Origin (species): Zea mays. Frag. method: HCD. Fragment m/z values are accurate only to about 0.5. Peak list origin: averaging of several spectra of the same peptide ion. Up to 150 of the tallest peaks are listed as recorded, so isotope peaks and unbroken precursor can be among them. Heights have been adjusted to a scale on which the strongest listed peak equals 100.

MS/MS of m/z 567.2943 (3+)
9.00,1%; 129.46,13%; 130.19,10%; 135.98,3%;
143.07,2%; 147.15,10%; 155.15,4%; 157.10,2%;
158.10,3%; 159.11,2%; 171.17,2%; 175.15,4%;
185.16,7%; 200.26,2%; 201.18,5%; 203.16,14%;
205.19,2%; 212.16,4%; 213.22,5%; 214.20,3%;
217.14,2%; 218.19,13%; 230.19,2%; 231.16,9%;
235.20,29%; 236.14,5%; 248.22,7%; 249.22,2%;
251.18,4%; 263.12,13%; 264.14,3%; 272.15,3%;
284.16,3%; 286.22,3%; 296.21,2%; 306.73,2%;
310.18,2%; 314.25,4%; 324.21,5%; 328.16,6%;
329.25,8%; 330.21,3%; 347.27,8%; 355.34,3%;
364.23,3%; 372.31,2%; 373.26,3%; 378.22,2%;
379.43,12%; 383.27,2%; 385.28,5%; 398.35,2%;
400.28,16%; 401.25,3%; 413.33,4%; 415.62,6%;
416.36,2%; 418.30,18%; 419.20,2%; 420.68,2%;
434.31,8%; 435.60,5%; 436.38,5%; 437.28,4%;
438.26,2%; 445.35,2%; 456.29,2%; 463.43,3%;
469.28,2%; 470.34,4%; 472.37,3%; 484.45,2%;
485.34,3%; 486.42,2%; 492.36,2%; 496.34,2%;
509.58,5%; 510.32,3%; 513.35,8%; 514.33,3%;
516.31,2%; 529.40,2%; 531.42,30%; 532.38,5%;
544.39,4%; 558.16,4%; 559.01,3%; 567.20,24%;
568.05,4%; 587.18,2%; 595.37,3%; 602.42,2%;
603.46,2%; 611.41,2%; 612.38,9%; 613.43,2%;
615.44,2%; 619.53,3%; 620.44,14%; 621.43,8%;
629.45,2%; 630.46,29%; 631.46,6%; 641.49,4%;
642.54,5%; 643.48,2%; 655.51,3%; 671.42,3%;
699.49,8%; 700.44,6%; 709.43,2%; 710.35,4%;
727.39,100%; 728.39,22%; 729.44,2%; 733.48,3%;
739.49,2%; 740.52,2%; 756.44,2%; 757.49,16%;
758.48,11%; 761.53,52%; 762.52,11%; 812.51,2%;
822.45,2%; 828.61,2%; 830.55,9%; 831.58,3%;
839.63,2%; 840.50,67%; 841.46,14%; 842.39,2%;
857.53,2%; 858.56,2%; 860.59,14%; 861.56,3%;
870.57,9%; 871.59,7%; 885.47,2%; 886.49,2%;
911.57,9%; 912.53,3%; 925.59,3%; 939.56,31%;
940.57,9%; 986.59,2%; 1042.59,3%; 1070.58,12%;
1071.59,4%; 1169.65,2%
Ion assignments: y1-NH3+ = 130.19 | y1+ = 147.15 | y2-H2O+ = 200.26 | y2+ = 218.19 | b2+ = 286.22 | y3-H2O+ = 329.25 | y3+ = 347.27 | b3-NH3+ = 383.27 | b3+ = 400.28 | y4+ = 418.30 | y4+ M+1 = 419.20 | b8++ = 470.34 | y5-H2O+ = 513.35 | y5+ = 531.42 | y5+ M+1 = 532.38 | b5-NH3+ = 595.37 | y11++ = 602.42 | b5+ = 612.38 | b5+ M+1 = 613.43 | y6+ = 630.46 | y6+ M+1 = 631.46 | b6-NH3+ = 710.35 | b6+ = 727.39 | b6+ M+1 = 728.39 | y7+ = 761.53 | y7+ M+1 = 762.52 | b7+ = 840.50 | b7+ M+1 = 841.46 | y8+ = 860.59 | y8+ M+1 = 861.56 | b8+ = 939.56 | b8+ M+1 = 940.57 | b9+ = 1070.58 | b9+ M+1 = 1071.59 | b10+ = 1169.65
Sequence: RENPDDLVMVLAEAK - confident
Modified residues: none
Chemical formula: C72H122N20O25S
Backbone bonds with an ion: 13 of 14